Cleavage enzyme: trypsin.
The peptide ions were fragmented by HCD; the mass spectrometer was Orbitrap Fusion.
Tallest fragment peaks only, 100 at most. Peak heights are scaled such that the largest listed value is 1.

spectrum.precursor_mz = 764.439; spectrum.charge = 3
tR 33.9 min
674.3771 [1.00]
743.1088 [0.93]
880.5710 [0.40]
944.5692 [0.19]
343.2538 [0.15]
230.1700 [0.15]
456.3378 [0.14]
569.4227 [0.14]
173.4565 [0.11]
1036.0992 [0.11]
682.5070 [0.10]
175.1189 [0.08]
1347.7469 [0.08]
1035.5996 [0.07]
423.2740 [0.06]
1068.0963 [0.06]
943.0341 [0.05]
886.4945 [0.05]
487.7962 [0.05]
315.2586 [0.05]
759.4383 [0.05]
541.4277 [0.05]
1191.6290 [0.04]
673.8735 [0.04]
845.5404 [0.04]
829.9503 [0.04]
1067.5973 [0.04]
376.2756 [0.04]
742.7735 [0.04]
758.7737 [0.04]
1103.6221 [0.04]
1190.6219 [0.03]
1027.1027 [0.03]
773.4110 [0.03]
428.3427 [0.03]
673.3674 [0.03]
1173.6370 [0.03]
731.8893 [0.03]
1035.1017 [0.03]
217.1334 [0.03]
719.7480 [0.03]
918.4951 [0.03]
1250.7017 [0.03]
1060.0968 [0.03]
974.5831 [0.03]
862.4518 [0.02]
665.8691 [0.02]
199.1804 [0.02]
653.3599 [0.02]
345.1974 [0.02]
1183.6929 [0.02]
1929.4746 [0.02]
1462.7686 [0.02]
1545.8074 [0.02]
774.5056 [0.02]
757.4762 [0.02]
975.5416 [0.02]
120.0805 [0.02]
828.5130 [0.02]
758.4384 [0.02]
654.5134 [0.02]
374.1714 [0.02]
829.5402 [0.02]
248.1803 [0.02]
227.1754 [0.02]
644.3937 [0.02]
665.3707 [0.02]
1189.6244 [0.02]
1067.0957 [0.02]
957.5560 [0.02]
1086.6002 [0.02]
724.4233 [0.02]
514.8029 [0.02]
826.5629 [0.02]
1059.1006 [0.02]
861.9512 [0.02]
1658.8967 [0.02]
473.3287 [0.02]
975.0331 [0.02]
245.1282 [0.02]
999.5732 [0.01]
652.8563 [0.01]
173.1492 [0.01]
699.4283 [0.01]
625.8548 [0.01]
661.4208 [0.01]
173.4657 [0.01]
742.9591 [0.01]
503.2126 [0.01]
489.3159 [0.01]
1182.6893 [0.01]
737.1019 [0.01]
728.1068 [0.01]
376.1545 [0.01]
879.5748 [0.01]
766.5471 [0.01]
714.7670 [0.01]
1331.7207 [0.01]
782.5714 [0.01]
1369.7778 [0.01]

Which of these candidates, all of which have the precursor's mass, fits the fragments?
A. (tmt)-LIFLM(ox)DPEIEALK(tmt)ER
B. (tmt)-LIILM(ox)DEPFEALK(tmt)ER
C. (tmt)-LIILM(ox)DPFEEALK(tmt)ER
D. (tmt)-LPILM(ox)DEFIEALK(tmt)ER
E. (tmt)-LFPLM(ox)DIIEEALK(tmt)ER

C: (tmt)-LIILM(ox)DPFEEALK(tmt)ER. Tally of matched b and y ions: 12 for A, 21 for B, 24 for C, 10 for D and 11 for E.

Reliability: secure
Ion assignments: [(175.1189, "y1"), (661.4208, "y3"), (774.5056, "y4"), (845.5404, "y5"), (423.2740, "y5++"), (974.5831, "y6"), (487.7962, "y6++"), (1103.6221, "y7"), (1250.7017, "y8"), (625.8548, "y8++"), (1347.7469, "y9"), (674.3771, "y9++"), (1462.7686, "y10"), (731.8893, "y10++"), (861.9512, "y12++"), (918.4951, "y13++"), (975.0331, "y14++"), (343.2538, "b1"), (456.3378, "b2"), (569.4227, "b3"), (682.5070, "b4"), (829.5402, "b5"), (944.5692, "b6"), (1059.1006, "b14++"), (644.3937, "y3-NH3"), (757.4762, "y4-NH3"), (828.5130, "y5-NH3"), (957.5560, "y6-NH3"), (1086.6002, "y7-NH3"), (665.3707, "y9-H2O++"), (665.8691, "y9-NH3++"), (1545.8074, "y11-CH4SO"), (1658.8967, "y12-CH4SO"), (829.9503, "y12-CH4SO++"), (886.4945, "y13-CH4SO++"), (943.0341, "y14-CH4SO++"), (880.5710, "b6-CH4SO"), (315.2586, "a1"), (428.3427, "a2"), (541.4277, "a3"), (654.5134, "a4"), (743.1088, "parent-CH4SO+++"), (758.4384, "parent-H2O+++"), (199.1804, "int. II-CO"), (217.1334, "int. PF-CO"), (227.1754, "int. II"), (245.1282, "int. PF"), (374.1714, "int. PFE"), (376.1545, "int. LM(ox)D"), (503.2126, "int. PFEE"), (120.0805, "immonium F"), (230.1700, "whole tag"), (758.7737, "parent-H2O+++ iso1"), (862.4518, "y12++ iso1"), (975.5416, "y14++ iso1")]